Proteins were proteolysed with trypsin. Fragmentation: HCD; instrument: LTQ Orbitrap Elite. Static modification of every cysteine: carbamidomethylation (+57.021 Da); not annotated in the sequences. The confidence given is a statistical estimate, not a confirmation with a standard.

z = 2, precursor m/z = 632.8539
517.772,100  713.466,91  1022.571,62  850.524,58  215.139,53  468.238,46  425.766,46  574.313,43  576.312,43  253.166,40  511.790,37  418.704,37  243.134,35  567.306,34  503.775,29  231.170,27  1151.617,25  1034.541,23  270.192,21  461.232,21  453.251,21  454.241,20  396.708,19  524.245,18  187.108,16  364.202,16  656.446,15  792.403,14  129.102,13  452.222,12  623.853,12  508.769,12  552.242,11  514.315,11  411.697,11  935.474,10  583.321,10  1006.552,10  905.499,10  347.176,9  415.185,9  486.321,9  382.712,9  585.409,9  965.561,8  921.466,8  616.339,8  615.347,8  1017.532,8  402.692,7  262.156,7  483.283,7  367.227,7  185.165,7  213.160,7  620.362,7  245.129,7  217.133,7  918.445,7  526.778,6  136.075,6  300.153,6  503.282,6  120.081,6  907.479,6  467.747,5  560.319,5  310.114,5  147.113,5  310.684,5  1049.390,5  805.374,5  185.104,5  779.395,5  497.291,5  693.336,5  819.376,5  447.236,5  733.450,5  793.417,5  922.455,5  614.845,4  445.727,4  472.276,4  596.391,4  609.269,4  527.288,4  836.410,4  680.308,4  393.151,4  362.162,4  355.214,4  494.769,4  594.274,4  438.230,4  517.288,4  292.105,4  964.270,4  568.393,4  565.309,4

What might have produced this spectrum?
IEGDHGARVVLV [very high]

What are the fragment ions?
[(231.170, "y2 +LV"), (585.409, "y5 +RVV"), (656.446, "y6 +A"), (713.466, "y7 +G"), (850.524, "y8 +H"), (425.766, "y8^2"), (965.561, "y9 +D"), (483.283, "y9^2"), (1022.571, "y10 +G"), (511.790, "y10^2"), (1151.617, "y11 +E"), (576.312, "y11^2"), (243.134, "b2 +IE"), (300.153, "b3 +G"), (415.185, "b4 +D"), (552.242, "b5 +H"), (609.269, "b6 +G"), (680.308, "b7 +A"), (836.410, "b8 +R"), (418.704, "b8^2"), (935.474, "b9 +V"), (468.238, "b9^2"), (1034.541, "b10 +V"), (517.772, "b10^2"), (574.313, "b11^2 +L"), (213.160, "y2-H2O"), (503.282, "y10-NH3^2"), (567.306, "y11-H2O^2"), (819.376, "b8-NH3"), (918.445, "b9-NH3"), (508.769, "b10-H2O^2"), (565.309, "b11-H2O^2"), (215.139, "a2"), (524.245, "a5"), (907.479, "a9"), (623.853, "p-H2O^2"), (310.114, "internal GDH")]

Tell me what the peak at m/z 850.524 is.
mz=850.524; ion=y8; description=the last 8 residues (HGARVVLV), charge 1+

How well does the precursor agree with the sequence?
By calculation the m/z is 632.8540, which means an error of -0.2 ppm.

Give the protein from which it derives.
Complement C3 (C3, P01024), residues 585 to 596.

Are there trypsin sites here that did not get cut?
1 left uncut: after R8.